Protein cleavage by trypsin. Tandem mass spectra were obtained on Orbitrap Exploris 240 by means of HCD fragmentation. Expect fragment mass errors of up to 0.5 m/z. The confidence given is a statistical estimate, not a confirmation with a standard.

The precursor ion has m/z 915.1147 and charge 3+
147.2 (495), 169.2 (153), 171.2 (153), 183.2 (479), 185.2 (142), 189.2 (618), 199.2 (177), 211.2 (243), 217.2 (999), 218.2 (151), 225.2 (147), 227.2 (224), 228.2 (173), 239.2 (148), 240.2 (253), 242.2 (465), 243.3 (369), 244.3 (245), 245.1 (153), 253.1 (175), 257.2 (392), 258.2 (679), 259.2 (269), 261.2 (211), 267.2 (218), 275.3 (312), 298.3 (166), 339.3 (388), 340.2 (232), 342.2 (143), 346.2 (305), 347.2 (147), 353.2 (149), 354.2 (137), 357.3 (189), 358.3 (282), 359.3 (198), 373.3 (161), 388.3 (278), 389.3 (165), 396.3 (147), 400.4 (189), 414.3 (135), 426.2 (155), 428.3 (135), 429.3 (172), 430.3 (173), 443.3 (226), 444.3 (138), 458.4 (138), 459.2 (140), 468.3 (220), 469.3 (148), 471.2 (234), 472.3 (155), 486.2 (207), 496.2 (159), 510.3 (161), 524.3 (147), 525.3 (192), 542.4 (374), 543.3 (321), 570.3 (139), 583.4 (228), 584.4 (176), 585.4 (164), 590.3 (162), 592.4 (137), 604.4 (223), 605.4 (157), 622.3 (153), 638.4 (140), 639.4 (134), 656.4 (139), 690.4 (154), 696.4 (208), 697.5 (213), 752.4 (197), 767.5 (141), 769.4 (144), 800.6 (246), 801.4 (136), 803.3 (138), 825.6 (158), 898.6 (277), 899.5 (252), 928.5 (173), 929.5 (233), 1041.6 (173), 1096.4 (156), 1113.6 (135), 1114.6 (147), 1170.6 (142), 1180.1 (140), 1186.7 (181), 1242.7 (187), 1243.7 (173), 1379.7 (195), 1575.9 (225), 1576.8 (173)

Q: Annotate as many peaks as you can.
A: 147.2 [y1]; 275.3 [y2]; 388.3 [y3]; 604.4 [y5]; 767.5 [y6]; 217.2 [b2]; 346.2 [b3]; 443.3 [b4]; 928.5 [b8]; 1041.6 [b9]; 257.2 [y2-H2O]; 258.2 [y2-NH3]; 199.2 [b2-H2O]; 189.2 [a2]

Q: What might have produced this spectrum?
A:
1. SEEPLKEDIKPVHEESEYSELQK (99%)